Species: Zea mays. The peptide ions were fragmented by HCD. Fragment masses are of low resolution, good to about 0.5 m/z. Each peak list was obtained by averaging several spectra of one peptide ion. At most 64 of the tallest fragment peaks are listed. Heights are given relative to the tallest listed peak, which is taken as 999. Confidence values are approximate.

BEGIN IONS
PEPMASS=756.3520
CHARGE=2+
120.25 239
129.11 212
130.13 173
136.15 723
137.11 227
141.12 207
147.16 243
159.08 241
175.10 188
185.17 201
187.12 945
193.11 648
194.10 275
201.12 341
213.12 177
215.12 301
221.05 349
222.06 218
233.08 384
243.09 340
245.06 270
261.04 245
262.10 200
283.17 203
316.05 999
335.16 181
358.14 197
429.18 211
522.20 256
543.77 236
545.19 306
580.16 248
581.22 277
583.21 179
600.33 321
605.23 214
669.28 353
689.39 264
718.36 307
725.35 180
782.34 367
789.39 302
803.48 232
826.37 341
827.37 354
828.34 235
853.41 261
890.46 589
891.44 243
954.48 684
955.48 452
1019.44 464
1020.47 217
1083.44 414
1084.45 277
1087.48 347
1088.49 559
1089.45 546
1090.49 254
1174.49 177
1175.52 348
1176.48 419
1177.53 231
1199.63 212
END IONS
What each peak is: {"147.16": "y1 +K", "522.20": "y4 +EM[Oxidation]V", "669.28": "y5 +M[Oxidation]", "782.34": "y6 +L", "853.41": "y7 +A", "954.48": "y8 +T", "1083.44": "y9 +E", "187.12": "b2 +AD", "316.05": "b3 +E", "429.18": "b4 +L", "129.11": "y1-H2O", "159.08": "a2", "955.48": "y8 isotope", "1084.45": "y9 isotope"}
Match: ADELETALM[Oxidation]EM[Oxidation]VK, probability 0.99
Chemical formula: C62H106N14O25S2; Monoisotopic mass: 1510.6895 Da; Order not fixed by the main ion series: A1-D2, E10-V12